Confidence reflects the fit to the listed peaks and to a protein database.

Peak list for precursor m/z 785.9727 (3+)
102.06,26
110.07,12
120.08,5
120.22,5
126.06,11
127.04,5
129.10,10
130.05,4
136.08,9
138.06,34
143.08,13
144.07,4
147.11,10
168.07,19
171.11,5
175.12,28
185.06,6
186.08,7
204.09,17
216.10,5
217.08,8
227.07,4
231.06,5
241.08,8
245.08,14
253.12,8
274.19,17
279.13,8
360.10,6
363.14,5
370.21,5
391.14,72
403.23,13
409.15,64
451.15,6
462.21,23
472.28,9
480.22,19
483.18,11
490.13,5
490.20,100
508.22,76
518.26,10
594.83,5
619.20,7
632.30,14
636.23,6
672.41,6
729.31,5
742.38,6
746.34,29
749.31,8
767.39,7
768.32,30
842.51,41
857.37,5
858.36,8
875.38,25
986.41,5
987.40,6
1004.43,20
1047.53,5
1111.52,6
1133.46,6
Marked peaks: y1 +R (175.12) | y2 +V (274.19) | y3 +E (403.23) | y4 +D (518.26) | y5 +N (632.30) | y6 +N (746.34) | y7 +E (875.38) | y8 +E (1004.43) | y9 +E (1133.46) | b4 (451.15) | b6 +AN (636.23) | b7 +L (749.31) | y6-NH3 (729.31) | y7-H2O (857.37) | y7-NH3 (858.36) | y8-H2O (986.41) | y8-NH3 (987.40) | b6-NH3 (619.20) | int(DDE) (360.10) | E immonium (102.06)
Peptide: TSDM[Oxidation]ANLDDEDEEENNDEVR
Conf.: 99%
Other possibilities: none
Modifications: oxidation on M4; Molecular formula: C89H138N26O47S; Matched intensity: 26%; Backbone bonds with an ion: 12 of 19; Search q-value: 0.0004; Protein match: 5'-3' exoribonuclease 2 homolog (Rat1, Q9VM71); Measured neutral mass: 2354.896 Da

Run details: Taxonomy: Drosophila melanogaster. The peptides result from digestion with trypsin. These are HCD spectra acquired on Q Exactive.